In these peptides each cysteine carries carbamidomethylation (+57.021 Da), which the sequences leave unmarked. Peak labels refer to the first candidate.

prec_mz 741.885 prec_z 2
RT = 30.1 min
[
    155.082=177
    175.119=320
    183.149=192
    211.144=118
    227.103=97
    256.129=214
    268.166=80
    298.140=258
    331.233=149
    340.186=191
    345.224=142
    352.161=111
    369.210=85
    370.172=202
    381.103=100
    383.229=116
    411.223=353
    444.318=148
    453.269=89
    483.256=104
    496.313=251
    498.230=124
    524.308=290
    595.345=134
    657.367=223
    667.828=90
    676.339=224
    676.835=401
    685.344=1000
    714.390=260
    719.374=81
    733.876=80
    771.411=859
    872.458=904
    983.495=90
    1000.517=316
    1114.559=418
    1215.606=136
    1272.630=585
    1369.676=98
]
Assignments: [(175.119, "y(1)"), (345.224, "y(3)"), (657.367, "y(6)"), (714.390, "y(7)"), (771.411, "y(8)"), (872.458, "y(9)"), (1000.517, "y(10)"), (1114.559, "y(11)"), (1215.606, "y(12)"), (1272.630, "y(13)"), (1369.676, "y(14)"), (685.344, "y(14)²⁺"), (211.144, "b(2)"), (268.166, "b(3)"), (369.210, "b(4)"), (483.256, "b(5)"), (983.495, "y(10)-NH3"), (676.339, "y(14)-H2O²⁺"), (676.835, "y(14)-NH3²⁺"), (183.149, "a(2)"), (155.082, "int PG"), (256.129, "int PGT"), (370.172, "int PGTN"), (498.230, "int PGTNQ")]
Best candidate: LPGTNQTGGPSQAVR
Confidence in the match: almost certain
Backbone bonds with an ion: 11 of 14
Protein match: Tetratricopeptide repeat protein 8 (TTC8, Q8TAM2)
Position in protein: 96-110
Taxon: Homo sapiens
Stretches of unproven order: P10-Q12, A13-V14

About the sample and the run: Origin (species): Homo sapiens. Sample conditions: clinical group: histologically normal; time: adult; material: retina; extract: basic reversed-phase peptide fractionation; method: basic reversed-phase fractionation, LTQ Orbitrap Elite; fraction: 24. Peptides were generated by digestion with trypsin. These are HCD spectra.